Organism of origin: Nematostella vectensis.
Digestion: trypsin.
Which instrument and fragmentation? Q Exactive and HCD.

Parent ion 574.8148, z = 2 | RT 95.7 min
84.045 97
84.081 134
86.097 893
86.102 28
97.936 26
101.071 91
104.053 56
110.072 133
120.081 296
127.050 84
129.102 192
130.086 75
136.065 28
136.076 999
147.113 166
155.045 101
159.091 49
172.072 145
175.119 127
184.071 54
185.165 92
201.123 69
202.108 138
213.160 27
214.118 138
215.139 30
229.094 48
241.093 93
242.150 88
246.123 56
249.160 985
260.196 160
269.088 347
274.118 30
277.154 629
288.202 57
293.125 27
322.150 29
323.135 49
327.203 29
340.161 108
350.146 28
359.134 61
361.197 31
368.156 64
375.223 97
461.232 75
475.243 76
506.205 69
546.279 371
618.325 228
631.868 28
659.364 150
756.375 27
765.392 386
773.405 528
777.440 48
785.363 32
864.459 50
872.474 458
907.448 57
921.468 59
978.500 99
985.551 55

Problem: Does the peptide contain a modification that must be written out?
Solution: Negative.

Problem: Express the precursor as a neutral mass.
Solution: Neutral mass: 1147.615 Da; formula: (m/z − 1.00728) × 2.

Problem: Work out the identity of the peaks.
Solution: 175.119 y1, 361.197 y2, 475.243 y3, 546.279 y4, 659.364 y5, 773.405 y6, 872.474 y7, 985.551 y8, 277.154 b2, 756.375 y6-NH3, 249.160 a2, 185.165 LV-CO internal, 213.160 LV internal, 214.118 VN internal, 327.203 LVN internal, 86.097 Imm-L/I, 136.076 Imm-Y, 159.091 Imm-W

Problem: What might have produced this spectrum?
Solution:
1. YLVNIANWR (0.99)